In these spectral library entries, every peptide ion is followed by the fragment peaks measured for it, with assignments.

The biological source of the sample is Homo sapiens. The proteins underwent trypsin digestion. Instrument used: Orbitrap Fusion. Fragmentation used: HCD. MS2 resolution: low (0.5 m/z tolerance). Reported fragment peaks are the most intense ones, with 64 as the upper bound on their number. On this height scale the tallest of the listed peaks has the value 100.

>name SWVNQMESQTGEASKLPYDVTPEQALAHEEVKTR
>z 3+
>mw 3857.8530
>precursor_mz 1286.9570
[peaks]
175.07   11 <y1>
243.11   11
246.11   30 <a2>
256.21   8 <b2-H2O>
274.07   69 <b2>
275.10   10
276.19   10 <y2>
342.17   8
355.12   12 <b3-H2O>
373.19   15 <b3>
376.14   11
404.24   18 <y3>
503.28   15 <y4>
504.25   13
576.41   9
586.39   11
598.25   9 <b5-NH3>
615.28   16 <b5>
632.46   19 <y5>
641.53   12 <y11++>
746.31   11 <b6>
754.63   86 <y13++>
755.39   20
761.45   18 <y6>
805.12   39
806.06   14
854.70   29 <y15++>
875.42   11 <b7>
898.47   23 <y7>
899.45   19
912.71   12
969.50   26 <y8>
970.57   13 <y8 13C>
1042.33   86 <y18++>
1043.13   49
1048.37   57
1049.35   34
1082.64   24 <y9>
1098.88   29 <y19++>
1153.74   16 <y10 or y20-H2O++>
1154.71   11
1163.32   39
1164.00   20
1196.29   25 <y32+++>
1196.98   29
1206.75   16
1242.83   14
1281.82   100 <y11>
1282.70   17 <y11 13C>
1334.96   23 <y24++>
1335.72   14
1385.50   21 <y25++>
1386.36   25
1449.60   9 <y26++>
1492.97   23 <y27++>
1493.88   29
1507.81   37 <y13>
1508.83   33 <y13 13C>
1509.83   13
1548.96   11
1557.61   14 <y28++>
1558.38   19
1623.47   25
1624.48   13
//
Est. probability: 0.99